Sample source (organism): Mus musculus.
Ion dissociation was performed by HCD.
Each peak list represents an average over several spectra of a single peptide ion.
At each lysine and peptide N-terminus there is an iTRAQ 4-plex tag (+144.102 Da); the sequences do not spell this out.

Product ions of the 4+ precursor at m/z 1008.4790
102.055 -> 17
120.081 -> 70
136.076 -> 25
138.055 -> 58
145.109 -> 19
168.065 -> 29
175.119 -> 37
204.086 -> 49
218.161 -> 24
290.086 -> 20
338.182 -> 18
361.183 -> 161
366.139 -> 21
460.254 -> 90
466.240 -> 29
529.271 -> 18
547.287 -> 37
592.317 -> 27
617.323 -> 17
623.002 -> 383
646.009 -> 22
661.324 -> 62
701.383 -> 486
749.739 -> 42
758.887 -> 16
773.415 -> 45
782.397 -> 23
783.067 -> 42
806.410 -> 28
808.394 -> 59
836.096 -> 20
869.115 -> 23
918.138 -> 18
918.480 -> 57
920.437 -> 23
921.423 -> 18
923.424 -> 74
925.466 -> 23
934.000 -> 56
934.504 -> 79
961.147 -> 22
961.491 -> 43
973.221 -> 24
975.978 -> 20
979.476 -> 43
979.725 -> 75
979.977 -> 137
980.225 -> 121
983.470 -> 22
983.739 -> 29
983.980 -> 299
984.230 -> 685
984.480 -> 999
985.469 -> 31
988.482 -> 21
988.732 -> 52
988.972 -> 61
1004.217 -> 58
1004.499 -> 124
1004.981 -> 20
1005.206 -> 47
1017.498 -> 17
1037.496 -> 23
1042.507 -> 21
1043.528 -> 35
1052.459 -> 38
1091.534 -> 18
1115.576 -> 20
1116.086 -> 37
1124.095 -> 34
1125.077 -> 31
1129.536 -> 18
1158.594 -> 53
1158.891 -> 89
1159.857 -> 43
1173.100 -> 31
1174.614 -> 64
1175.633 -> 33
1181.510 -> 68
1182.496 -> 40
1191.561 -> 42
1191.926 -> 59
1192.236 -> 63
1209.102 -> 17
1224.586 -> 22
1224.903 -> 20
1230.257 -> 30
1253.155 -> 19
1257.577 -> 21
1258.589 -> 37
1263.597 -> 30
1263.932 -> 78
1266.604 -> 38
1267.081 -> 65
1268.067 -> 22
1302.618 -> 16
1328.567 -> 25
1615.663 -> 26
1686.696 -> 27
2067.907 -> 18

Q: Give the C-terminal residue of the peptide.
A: Arginine, R.

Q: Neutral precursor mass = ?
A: The expression (m/z − 1.00728) × 4 evaluates to 4029.887 Da.

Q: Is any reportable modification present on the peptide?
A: Yes. The peptide carries the following: phosphorylation on S18.

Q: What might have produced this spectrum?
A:
1) TDVSNFDEEFTGEAPTLS[Phospho]PPRDARPLTAAEQAAFR, probability 0.95

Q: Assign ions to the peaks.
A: 984.480 (precursor-H3PO4 4+ M+2), 984.230 (precursor-H3PO4 4+ M+1), 701.383 (y13 2+), 623.002 (y17 3+), 983.980 (precursor-H3PO4 4+), 361.183 (b2), 460.254 (b3), 934.504 (y17 2+ M+1), 923.424 (b7), 120.081 (F immonium), 1181.510 (b9), 1174.614 (y11), 661.324 (b5), 808.394 (b6), 1004.217 (precursor-NH3 4+), 934.000 (y17 2+), 1182.496 (b9 M+1), 1266.604 (b22-H3PO4 2+), 1052.459 (b8), 175.119 (y1), 1116.086 (y20-H2O 2+ M+1), 547.287 (b4), 1124.095 (y21-H3PO4 2+), 1175.633 (y11 M+1), 1173.100 (y21 2+), 466.240 (int PPRD), 1686.696 (b14), 592.317 (y5), 1615.663 (b13), 1328.567 (b10), 218.161 (a1), 925.466 (y17-NH3 2+), 782.397 (y21 3+), 1115.576 (y20-H2O 2+), 145.109 (intact tag), 529.271 (b4-H2O), 1017.498 (y18 2+), 102.055 (E immonium), 758.887 (y14 2+)

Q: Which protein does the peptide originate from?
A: Serine/threonine-protein kinase N1 (Pkn1, P70268), residues 903 to 937.

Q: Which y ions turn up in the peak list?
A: y1, y5, y11, y13, y14, y17, y18 and y21.